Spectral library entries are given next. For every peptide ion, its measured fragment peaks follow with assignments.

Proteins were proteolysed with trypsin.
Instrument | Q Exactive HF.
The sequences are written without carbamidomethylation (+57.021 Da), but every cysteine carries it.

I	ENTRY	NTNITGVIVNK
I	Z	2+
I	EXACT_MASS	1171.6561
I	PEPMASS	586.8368
| mass/charge | Height [%] | annotation |
| --- | --- | --- |
| 126.0550 | 12.17 |  |
| 129.0659 | 9.51 |  |
| 129.1022 | 39.20 | y1-18 |
| 130.0856 | 2.35 | y1-17 |
| 143.0811 | 19.81 |  |
| 147.1129 | 17.99 | y1 |
| 171.0751 | 14.26 |  |
| 183.1488 | 38.28 |  |
| 188.1025 | 35.31 | a2 |
| 198.0864 | 5.39 | b2-18 |
| 199.0703 | 2.49 | b2-17 |
| 200.1380 | 14.80 |  |
| 211.1439 | 55.65 |  |
| 213.0167 | 13.63 |  |
| 216.0977 | 100.00 | b2 |
| 226.1175 | 11.42 |  |
| 242.1493 | 15.35 |  |
| 244.0911 | 19.04 |  |
| 244.1298 | 19.29 | y2-17 |
| 245.0748 | 14.32 |  |
| 258.1448 | 14.47 | TGV internal |
| 261.1548 | 47.99 | y2 |
| 262.1030 | 37.78 |  |
| 270.1809 | 14.43 | GVI internal |
| 325.2286 | 12.44 |  |
| 329.1877 | 5.03 |  |
| 330.1417 | 9.34 | b3 |
| 339.2029 | 15.63 |  |
| 340.2053 | 34.16 |  |
| 342.2580 | 8.45 |  |
| 343.2326 | 2.32 |  |
| 358.1630 | 2.29 |  |
| 360.2243 | 47.61 | y3 |
| 371.2277 | 15.18 | ITGV internal |
| 375.1870 | 2.43 |  |
| 452.2914 | 2.26 |  |
| 453.2855 | 23.86 |  |
| 456.2151 | 5.00 |  |
| 472.2406 | 10.65 |  |
| 473.2522 | 86.73 |  |
| 629.3876 | 19.57 |  |
| 730.4462 | 45.21 | y7 |
| 731.4340 | 14.20 |  |
| 957.5554 | 2.32 |  |
| 1196.9772 | 2.25 |  |
//
Certainty: 99%